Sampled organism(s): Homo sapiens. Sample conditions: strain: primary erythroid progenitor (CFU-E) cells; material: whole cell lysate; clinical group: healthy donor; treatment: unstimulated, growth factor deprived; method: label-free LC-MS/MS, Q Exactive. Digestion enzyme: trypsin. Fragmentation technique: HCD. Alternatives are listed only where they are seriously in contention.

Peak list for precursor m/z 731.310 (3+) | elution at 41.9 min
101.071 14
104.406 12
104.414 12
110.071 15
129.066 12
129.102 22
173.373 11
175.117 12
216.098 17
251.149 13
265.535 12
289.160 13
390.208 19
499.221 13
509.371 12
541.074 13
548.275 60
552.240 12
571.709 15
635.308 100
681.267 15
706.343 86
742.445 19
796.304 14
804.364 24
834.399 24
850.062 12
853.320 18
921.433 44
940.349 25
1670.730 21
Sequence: HLDGEEDGSSDQSQASGTTGGR selected as M+1 (high)
Calculated monoisotopic mass: 2189.9057 Da
Explained intensity: 71%
Backbone bonds with an ion: 14 of 21
Protein match: Melanoma-associated antigen D2 (MAGED2, Q9UNF1)
Observed mass: 2190.908 Da (M+1 peak)
Order not fixed by the main ion series: H1-L2, D3-E5, E6-D7, S10-D11, G17-T18
What each peak is: 101.071 (Q immonium) | 110.071 (H immonium) | 175.117 (y1) | 216.098 (int(QS)) | 251.149 (b2) | 289.160 (y3) | 390.208 (y4) | 548.275 (y6) | 552.240 (b5) | 571.709 (b11^2) | 635.308 (y7) | 706.343 (y8) | 796.304 (b7) | 834.399 (y9) | 853.320 (b8) | 921.433 (y10) | 940.349 (b9)